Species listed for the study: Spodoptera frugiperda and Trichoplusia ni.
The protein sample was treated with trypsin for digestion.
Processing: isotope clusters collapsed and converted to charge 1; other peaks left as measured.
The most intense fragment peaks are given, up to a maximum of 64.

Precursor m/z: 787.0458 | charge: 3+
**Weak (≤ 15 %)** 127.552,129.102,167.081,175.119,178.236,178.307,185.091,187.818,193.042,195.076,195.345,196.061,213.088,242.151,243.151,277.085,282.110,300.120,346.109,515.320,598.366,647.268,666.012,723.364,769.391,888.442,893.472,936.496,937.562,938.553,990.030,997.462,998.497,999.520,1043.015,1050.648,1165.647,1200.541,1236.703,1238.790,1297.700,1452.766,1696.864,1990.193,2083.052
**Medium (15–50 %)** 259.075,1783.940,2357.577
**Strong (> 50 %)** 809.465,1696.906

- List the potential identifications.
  {"EM[Oxidation]SPDSPFSEADLKPNPVVQR": "99%"}

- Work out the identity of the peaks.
  y1 = 175.119, y5 = 598.366, y7 = 809.465, y8 = 937.562, y9 = 1050.648, y11 = 1236.703, y13 = 1452.766, y15 = 1696.906, y16 = 1783.940, y18(2+) = 998.497, y18(3+) = 666.012, y19 = 2083.052, b2 = 277.085, b2-CH4SO = 213.088, b2-H2O = 259.075, b3-CH4SO = 300.120, b3-H2O = 346.109, int(SP-H2O) = 167.081, int(SP) = 185.091, int(PFSEAD) = 647.268